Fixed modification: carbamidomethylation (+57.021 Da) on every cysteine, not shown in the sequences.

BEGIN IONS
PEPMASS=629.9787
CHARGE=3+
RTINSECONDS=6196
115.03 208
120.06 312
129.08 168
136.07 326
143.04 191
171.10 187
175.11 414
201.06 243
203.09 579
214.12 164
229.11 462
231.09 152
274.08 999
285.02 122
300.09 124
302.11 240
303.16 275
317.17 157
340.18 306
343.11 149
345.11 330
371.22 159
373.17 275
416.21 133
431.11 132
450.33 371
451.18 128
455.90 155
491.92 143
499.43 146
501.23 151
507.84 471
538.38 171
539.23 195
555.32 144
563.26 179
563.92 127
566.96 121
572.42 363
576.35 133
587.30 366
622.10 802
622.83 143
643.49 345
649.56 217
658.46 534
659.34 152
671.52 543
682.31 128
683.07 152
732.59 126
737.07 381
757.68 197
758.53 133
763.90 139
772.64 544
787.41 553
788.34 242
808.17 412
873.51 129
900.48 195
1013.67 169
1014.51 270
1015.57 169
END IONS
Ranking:
#1 AAMAAMVVENLEAHFAGR: 0.99
Monoisotopic mass: 1886.9131 Da | Source protein: 2-hydroxyacid dehydrogenase (N4G62_02900, A0ABU5LMP5) | Protein positions: 273-290 | Measured neutral mass: 1886.914 Da | Residues whose order the peaks leave open: A16-G17
Peak labels: a2+ at 115.03, imm. F at 120.06, b2+ at 143.04, y1+ at 175.11, y2-H2O+ at 214.12, b3+ at 274.08, y3+ at 303.16, a4+ at 317.17, b4+ at 345.11, b5+ at 416.21, y4+ at 450.33, y4+ 13C at 451.18, y13+++ at 491.92, y9++ at 507.84, y15+++ at 539.23, y10++ at 572.42, y5+ at 587.30, y11++ at 622.10, y6+ at 658.46, y6+ 13C at 659.34, y12++ at 671.52, y13++ at 737.07, y14++ at 772.64, y7+ at 787.41, y7+ 13C at 788.34, y15++ at 808.17, y16++ at 873.51, y8+ at 900.48, y9+ at 1014.51, y9+ 13C at 1015.57

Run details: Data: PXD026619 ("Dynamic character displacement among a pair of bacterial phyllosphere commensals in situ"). The study covers Rhizobium sp. Leaf68 and Sphingomonas sp. Leaf257. Digestion was done with trypsin. For these measurements the instrument was Orbitrap Fusion and fragmentation was done by HCD. MS2 resolution: low (0.5 m/z tolerance).